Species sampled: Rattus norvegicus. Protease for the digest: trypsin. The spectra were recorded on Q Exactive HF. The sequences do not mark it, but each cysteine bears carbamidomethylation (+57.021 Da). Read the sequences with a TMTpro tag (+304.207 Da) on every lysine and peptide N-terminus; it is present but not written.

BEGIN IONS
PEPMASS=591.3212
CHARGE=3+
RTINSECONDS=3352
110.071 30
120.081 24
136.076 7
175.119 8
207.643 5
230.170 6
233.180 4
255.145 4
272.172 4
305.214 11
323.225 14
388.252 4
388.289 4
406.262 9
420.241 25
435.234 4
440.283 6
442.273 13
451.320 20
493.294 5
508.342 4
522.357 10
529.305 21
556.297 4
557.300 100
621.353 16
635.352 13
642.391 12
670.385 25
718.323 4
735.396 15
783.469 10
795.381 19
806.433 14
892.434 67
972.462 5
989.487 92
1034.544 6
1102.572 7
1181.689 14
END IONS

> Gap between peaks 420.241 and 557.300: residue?
Spacing 137.059 -> histidine (H), residue mass 137.059.

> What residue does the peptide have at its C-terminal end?
The residue is arginine (R).

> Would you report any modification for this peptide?
No modifications to list.

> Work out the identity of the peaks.
175.119 (y1 +R), 272.172 (y2 +P), 435.234 (y3 +Y), 635.352 (y5 +SI), 795.381 (y6 +C), 892.434 (y7 +P), 989.487 (y8 +P), 1102.572 (y9 +L), 420.241 (b1 +D), 557.300 (b2 +H), 670.385 (b3 +I), 783.469 (b4 +L), 255.145 (y2-NH3), 972.462 (y8-NH3), 529.305 (a2), 642.391 (a3), 718.323 (PPCSIY internal), 110.071 (imm H), 136.076 (imm Y), 305.214 (tag ion)

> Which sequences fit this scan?
DHILPPCSIYPR
Match confidence: confident

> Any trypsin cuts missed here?
None.

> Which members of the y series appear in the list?
y1, y2, y3, y5, y6, y7, y8 and y9.

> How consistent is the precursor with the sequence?
The calculated m/z is 591.3210, so the error is +0.3 ppm.

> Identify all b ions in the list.
b1, b2, b3 and b4.